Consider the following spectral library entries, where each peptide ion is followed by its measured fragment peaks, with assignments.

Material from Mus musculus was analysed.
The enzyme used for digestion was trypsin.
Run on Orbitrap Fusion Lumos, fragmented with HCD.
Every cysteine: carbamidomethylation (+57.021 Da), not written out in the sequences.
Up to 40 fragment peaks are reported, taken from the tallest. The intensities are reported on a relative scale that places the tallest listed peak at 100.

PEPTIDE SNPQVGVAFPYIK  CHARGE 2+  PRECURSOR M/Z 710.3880
110.071 12
115.087 11
117.103 24
120.081 14 imm. F
129.102 23 y1-H2O
136.076 30 imm. Y
144.077 7
147.113 22 y1
159.092 20
172.071 12
175.086 10
175.119 7
200.139 9
202.083 13 b2
211.107 22
226.118 52
228.134 100 internal GVA
244.165 9
249.159 7
261.122 8
325.187 19 internal PQV
341.218 17
410.166 7 b4-NH3
520.313 31 y4
609.847 18 y11++
613.332 41
618.378 7
667.373 10
738.416 9 y6
741.424 11
776.452 13
777.443 7
854.501 10
891.475 23
894.508 29 y8
967.580 9
993.581 18 y9
1077.553 19
1190.640 24
1192.621 8
Match probability: 90%

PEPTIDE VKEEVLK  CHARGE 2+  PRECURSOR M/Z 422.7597
102.055 7 imm. E
103.209 2
110.071 4
120.081 12
129.102 100 y1-H2O
130.086 14 y1-NH3
136.076 8
141.802 3
144.990 2
147.113 22 y1
157.097 4
175.119 9
196.064 4
225.643 2
228.171 3 b2
234.995 2
259.092 2 internal EE
260.197 17 y2
304.964 2
343.719 9
345.441 2
347.163 3
347.676 2
355.697 8
358.161 5 internal EEV
359.160 2
362.694 10
364.713 7 y6-NH3++
373.228 18 y6++
379.709 3
392.659 2
486.256 3 b4
488.305 2 y4
490.441 2
590.323 8
599.336 4 y5-H2O
617.350 36 y5
661.363 4
745.446 25 y6
764.018 3
Match probability: 99%

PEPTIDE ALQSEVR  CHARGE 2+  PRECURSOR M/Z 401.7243
101.071 24 imm. Q
102.055 5 imm. E
110.071 15
129.102 38
130.086 4
136.076 4
140.070 5
147.113 15
150.423 4
157.133 100 a2
158.092 15 y1-NH3
175.119 44 y1
183.112 7
185.129 18 b2
213.089 3
235.033 3
244.128 4
261.631 4
265.141 4
274.187 30 y2
300.659 20 y5-H2O++
306.982 4
309.665 4 y5++
344.666 4
349.194 3
373.864 4
383.899 4
392.721 8 precursor-H2O++
405.009 4
468.807 5
490.262 47 y4
518.293 8
529.272 15
600.308 20 y5-H2O
601.300 23 y5-NH3
602.293 5
618.320 73 y5
687.339 19
763.849 5
763.976 6
Match probability: 90%

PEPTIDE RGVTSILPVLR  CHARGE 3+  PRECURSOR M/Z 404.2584
120.081 22
127.112 9
128.107 6
129.102 11
130.065 10
130.087 7
132.081 16
136.075 8
147.113 7
149.024 27
159.092 26
169.134 7 internal PV-CO
170.060 33
173.128 35
175.119 38 y1
180.102 27
197.128 7 internal PV
199.180 9 internal IL-CO
210.080 10
227.174 6 internal IL
242.666 27 y4++
261.126 7
271.176 8 y2-NH3
288.202 8 y2
357.855 8
363.857 6
387.271 6 y3
435.266 8
483.265 9 b5-H2O
484.324 100 y4
501.277 31 b5
548.354 21
580.304 19
586.364 43 a6
597.409 7 y5
614.360 58 b6
631.395 9
695.393 9
764.538 8
1062.271 6
Match probability: 99%